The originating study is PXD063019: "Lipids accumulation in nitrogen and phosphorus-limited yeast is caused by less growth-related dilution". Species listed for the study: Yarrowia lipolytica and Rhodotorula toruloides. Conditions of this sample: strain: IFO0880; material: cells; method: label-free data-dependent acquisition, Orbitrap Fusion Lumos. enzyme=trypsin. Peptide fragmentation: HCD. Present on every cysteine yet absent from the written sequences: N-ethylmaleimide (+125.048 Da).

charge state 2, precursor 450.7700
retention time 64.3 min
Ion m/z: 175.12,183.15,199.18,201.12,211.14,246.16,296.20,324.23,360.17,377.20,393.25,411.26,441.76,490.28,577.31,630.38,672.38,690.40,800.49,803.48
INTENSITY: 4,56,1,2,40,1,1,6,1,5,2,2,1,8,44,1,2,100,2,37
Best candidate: PLLSLMAR
Confidence: secure
Monoisotopic mass: 899.5263 Da
Share of listed intensity explained: 98%
Cleavages seen: 7 of 7
Neutral mass: 899.525 Da
Stretches of unproven order: none
Annotated peaks: 175.12 [y1+]; 183.15 [a2+]; 201.12 [int. LS]; 211.14 [b2+]; 246.16 [y2+]; 324.23 [b3+]; 360.17 [y3-NH3+]; 377.20 [y3+]; 393.25 [b4-H2O+]; 411.26 [b4+]; 441.76 [precursor-H2O++]; 490.28 [y4+]; 577.31 [y5+]; 672.38 [y6-H2O+]; 690.40 [y6+]; 803.48 [y7+]